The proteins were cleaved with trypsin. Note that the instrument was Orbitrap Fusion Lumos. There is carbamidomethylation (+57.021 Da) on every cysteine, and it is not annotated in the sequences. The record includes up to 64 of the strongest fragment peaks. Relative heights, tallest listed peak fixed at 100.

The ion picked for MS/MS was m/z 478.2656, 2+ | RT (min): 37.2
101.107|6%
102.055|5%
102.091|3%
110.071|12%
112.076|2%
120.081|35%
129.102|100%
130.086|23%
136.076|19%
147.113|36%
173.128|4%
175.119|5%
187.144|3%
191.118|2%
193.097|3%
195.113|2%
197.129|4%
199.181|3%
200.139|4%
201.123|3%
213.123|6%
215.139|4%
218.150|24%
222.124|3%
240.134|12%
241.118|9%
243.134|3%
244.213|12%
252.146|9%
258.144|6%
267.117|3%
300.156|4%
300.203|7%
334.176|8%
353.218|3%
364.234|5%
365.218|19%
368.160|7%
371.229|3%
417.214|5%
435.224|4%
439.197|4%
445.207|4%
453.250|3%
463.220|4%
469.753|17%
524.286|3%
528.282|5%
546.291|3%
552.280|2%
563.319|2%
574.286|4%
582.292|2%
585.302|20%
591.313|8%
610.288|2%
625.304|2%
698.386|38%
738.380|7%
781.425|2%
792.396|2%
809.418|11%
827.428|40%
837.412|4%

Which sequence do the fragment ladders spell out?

At charge 2+, a precursor m/z of 478.2656 gives a neutral mass of 954.517 Da.

The y series is read from the C-terminus and starts from water plus a proton (19.018):
y1 147.113: +128.095 = K
y2 218.150: +71.037 = A
y3 365.218: +147.068 = F
y4 528.282: +163.064 = Y
y5 585.302: +57.020 = G
y6 698.386: +113.084 = L/I
y7 827.428: +129.042 = E
Gap between the last y ion and the whole peptide (MH+): 128.10 = K

b ladder, read from the N-terminal end, beginning with a proton (1.007):
b2 258.144: +257.137 = a gap, perhaps E + K, or R + T
b3 371.229: +113.085 = L/I
b5 591.313: +220.084 = a gap, perhaps G + Y
b6 738.380: +147.067 = F
b7 809.418: +71.038 = A
What remains between the final b ion and the whole peptide (MH+, less water)? 128.10 = K

It matches KELGYFAK, which is 954.517 Da by calculation. The mass differences alone cannot distinguish L from I.

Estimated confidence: 99%
Fragment ions:
- 101.107: a1
- 102.055: imm E
- 120.081: imm F
- 129.102: y1-18
- 130.086: y1-17
- 136.076: imm Y
- 147.113: y1
- 200.139: y2-18
- 201.123: y2-17
- 215.139: EL-28 internal
- 218.150: y2
- 240.134: b2-18
- 241.118: b2-17
- 243.134: EL internal
- 258.144: b2
- 300.156: ELG internal
- 334.176: LGY internal
- 353.218: b3-18
- 365.218: y3
- 368.160: GYF internal
- 371.229: b3
- 439.197: GYFA internal
- 463.220: ELGY internal
- 469.753: parent-17^2+
- 528.282: y4
- 563.319: a5
- 574.286: b5-17
- 585.302: y5
- 591.313: b5
- 698.386: y6
- 738.380: b6
- 781.425: a7
- 792.396: b7-17
- 809.418: b7
- 827.428: y7